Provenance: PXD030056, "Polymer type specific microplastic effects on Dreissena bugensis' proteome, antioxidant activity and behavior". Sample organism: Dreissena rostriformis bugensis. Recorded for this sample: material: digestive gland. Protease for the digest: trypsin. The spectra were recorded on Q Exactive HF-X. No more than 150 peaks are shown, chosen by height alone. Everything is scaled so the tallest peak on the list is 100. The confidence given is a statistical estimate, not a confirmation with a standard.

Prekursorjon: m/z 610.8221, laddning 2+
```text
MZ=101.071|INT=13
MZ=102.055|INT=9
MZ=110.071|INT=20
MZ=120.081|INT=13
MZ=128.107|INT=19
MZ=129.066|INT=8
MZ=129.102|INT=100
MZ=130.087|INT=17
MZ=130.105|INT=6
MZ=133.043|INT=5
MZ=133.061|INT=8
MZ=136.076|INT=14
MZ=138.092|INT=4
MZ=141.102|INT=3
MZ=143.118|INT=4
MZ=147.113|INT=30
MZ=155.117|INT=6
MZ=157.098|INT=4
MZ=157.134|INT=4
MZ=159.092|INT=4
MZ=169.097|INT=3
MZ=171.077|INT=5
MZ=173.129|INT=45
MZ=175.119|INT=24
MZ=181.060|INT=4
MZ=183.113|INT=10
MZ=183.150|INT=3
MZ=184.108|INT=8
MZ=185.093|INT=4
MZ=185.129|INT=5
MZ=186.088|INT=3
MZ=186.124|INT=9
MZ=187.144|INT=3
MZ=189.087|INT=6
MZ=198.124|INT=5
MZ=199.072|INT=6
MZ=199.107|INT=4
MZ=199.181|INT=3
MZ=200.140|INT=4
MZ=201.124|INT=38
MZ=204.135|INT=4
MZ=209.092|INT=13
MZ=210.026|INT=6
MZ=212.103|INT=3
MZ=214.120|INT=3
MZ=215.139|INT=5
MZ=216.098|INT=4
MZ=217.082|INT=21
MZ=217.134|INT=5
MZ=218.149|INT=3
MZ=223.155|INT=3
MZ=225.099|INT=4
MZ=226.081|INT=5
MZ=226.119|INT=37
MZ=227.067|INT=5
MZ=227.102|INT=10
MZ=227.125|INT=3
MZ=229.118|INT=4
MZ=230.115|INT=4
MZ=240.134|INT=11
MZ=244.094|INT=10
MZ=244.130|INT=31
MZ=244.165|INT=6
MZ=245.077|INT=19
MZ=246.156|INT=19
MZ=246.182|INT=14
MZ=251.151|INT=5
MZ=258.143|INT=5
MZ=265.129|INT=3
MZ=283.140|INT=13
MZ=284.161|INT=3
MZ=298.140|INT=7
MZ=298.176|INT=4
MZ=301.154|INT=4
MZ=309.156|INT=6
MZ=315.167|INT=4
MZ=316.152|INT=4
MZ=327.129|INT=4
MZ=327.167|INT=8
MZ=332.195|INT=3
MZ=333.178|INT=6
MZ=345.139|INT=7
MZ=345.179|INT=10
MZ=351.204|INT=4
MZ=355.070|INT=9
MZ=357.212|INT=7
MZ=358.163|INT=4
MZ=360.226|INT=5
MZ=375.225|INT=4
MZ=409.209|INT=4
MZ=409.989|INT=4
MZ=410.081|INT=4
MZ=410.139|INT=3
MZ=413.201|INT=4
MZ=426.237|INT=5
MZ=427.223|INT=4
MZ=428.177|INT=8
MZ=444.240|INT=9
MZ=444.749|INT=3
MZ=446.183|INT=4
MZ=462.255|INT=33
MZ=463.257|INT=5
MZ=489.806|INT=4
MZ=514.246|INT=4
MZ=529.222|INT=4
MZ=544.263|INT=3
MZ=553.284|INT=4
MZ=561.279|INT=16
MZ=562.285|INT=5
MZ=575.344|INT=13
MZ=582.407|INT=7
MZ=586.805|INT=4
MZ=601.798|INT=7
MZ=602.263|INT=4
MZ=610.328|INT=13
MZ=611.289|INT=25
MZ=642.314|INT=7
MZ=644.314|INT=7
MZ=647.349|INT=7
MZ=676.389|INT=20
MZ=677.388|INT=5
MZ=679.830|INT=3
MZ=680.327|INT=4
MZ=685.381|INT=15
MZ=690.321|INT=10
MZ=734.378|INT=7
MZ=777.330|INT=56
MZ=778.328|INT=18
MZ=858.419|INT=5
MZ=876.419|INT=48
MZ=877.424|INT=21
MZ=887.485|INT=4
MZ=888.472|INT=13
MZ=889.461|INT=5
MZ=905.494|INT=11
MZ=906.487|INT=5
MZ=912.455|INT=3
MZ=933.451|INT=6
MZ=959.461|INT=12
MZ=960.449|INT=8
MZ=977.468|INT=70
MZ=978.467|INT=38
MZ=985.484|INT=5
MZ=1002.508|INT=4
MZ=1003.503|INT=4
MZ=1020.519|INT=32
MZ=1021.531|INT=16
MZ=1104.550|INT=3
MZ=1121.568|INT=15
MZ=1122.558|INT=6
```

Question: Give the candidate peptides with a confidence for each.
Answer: VTDQTTISEVK (99%)

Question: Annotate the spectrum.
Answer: 101.071 = Imm-Q, 102.055 = Imm-E, 129.102 = y1-H2O, 130.087 = y1-NH3, 130.105 = y1-H2O 13C, 147.113 = y1, 173.129 = a2, 183.113 = b2-H2O, 201.124 = b2, 246.182 = y2, 298.140 = b3-H2O, 316.152 = b3, 327.129 = internal TDQ-H2O, 345.139 = internal TDQ, 357.212 = y3-H2O, 375.225 = y3, 444.240 = y4-H2O, 462.255 = y4, 463.257 = y4 13C, 575.344 = y5, 676.389 = y6, 677.388 = y6 13C, 887.485 = y8-H2O, 888.472 = y8-NH3, 905.494 = y8, 1002.508 = y9-H2O, 1003.503 = y9-NH3, 1020.519 = y9, 1021.531 = y9 13C, 1104.550 = y10-NH3, 1121.568 = y10

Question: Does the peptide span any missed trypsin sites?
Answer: Missed sites: 0.

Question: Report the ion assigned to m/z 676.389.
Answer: The m/z 676.389 peak is y6, meaning the last 6 residues (TISEVK), charge 1+.

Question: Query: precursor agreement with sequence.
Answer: Theoretical m/z 610.8221; mass error 0.0 ppm.